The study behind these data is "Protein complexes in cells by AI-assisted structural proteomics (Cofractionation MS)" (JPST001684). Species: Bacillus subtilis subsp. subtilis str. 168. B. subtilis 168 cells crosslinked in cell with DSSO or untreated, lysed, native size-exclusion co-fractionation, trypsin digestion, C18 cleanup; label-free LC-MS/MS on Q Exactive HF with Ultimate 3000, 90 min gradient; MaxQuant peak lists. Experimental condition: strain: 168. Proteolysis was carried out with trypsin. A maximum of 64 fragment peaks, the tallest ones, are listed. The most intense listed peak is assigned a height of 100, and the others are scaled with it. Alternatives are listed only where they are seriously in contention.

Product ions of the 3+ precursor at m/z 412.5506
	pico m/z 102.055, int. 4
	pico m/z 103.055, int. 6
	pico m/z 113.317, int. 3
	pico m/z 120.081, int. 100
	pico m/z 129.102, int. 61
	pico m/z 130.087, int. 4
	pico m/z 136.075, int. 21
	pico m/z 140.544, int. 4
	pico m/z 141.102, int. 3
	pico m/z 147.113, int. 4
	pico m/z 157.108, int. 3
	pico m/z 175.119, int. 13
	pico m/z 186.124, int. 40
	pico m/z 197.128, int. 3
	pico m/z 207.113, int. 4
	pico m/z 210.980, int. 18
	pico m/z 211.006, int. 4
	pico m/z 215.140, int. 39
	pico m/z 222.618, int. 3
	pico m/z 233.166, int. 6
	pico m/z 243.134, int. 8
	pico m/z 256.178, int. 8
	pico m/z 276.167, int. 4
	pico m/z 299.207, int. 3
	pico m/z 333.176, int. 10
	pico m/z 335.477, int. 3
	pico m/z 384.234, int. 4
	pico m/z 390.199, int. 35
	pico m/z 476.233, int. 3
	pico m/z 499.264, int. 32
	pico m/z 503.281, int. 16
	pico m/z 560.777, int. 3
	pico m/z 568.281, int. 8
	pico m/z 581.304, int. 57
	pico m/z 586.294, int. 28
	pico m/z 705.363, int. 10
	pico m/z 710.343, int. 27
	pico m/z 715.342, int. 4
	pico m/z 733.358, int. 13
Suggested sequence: RVQDSFIGKGE [firm, 99%]
Calculated mass: 1234.6306 Da
Error: -0.5 ppm
Bond coverage: 7 of 10
Protein match: NAD kinase 1 (ppnKA, O31612)
Position in protein: 256-266
Observed mass: 1234.630 Da
Peak identities: {"y_3": 333.18, "y_4": 390.20, "y_5": 503.28, "b_2": 256.18, "b_3": 384.23, "b_4": 499.26, "b_5": 586.29, "b_6": 733.36, "b_2-NH3²⁺": 120.08, "b_5-H2O": 568.28, "b_6-H2O": 715.34, "a_6": 705.36, "internal GK": 186.12, "internal IGK": 299.21, "immonium E": 102.06}